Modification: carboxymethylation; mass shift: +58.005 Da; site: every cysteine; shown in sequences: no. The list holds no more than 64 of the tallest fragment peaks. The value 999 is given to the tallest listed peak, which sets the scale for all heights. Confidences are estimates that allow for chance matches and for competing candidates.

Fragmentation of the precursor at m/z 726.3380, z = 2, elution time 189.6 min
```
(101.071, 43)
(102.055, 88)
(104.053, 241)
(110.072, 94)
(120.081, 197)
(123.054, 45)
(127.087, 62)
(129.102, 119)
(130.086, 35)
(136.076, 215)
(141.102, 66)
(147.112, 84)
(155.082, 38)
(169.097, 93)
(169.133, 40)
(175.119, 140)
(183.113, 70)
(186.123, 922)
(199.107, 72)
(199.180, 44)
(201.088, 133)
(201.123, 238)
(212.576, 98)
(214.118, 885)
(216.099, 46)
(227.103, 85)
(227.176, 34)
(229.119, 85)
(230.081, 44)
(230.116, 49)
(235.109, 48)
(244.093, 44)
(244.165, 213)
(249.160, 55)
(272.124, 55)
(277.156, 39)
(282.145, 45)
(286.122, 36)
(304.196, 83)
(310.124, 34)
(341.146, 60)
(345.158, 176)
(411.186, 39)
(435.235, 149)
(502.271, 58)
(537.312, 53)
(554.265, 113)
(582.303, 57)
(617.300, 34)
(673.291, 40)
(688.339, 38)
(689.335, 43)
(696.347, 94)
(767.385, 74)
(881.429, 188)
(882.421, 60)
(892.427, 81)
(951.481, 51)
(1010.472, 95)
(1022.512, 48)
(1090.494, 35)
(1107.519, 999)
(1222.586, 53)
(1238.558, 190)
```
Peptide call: NVMPENANFPYR
Chance of being right: 99%
Chemical formula: C64H94N18O19S; Precursor error: -3.4 ppm; Explained intensity: 66%; Cleavages seen: 9 of 11; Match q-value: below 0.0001; Protein match: Adenylate kinase isoenzyme 5 (AK5, A0A5F4VS34); Protein positions: 82-93; Neutral mass: 1450.661 Da
Interpreted peaks: imm. E at 102.055; imm. M at 104.053; imm. F at 120.081; imm. Y at 136.076; y1+ at 175.119; a2+ at 186.123; internal PE-CO at 199.107; b2+ at 214.118; internal EN-CO at 216.099; internal PE at 227.103; internal EN at 244.093; internal PEN at 341.146; b3+ at 345.158; y3+ at 435.235; y9++ at 554.265; y4+ at 582.303; internal PENANF at 673.291; y5+ at 696.347; y6+ at 767.385; y7+ at 881.429; y8+ at 1010.472; y9-NH3+ at 1090.494; y9+ at 1107.519; y10+ at 1238.558

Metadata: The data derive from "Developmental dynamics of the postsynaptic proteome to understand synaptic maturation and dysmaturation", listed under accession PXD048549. Organisms in this study: Callithrix jacchus and Mus musculus. Conditions of this sample: health: normal; time: adult; extract: postsynaptic density fraction. The digesting enzyme was trypsin. Measured on Q Exactive HF-X (HCD).